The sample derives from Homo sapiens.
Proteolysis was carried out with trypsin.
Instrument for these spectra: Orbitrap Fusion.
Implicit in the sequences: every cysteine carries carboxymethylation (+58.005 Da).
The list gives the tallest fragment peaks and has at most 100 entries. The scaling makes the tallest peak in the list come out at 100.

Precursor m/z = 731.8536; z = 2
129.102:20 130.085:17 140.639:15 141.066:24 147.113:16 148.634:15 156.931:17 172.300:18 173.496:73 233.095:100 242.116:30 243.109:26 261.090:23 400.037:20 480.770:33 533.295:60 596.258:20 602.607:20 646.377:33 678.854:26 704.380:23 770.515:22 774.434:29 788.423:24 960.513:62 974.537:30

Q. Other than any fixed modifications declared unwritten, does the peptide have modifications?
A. The answer is no.

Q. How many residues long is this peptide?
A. A total of 12 residues.

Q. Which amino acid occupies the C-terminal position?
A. K = lysine.

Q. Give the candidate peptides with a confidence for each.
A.
1) CVNQWQLSGELK, 0.99

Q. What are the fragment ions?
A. y1-H2O (129.102) | y1-NH3 (130.085) | y1 (147.113) | a2 (233.095) | int(NQ) (243.109) | b2 (261.090) | y5 (533.295) | y6 (646.377) | y7 (774.434) | y8 (960.513)

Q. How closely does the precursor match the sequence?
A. With a calculated m/z of 731.8534, the error comes to +0.3 ppm.

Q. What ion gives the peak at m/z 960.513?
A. Assignment for m/z 960.513: y8, i.e. the last 8 residues (WQLSGELK), charge 1+.

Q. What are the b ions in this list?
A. b2.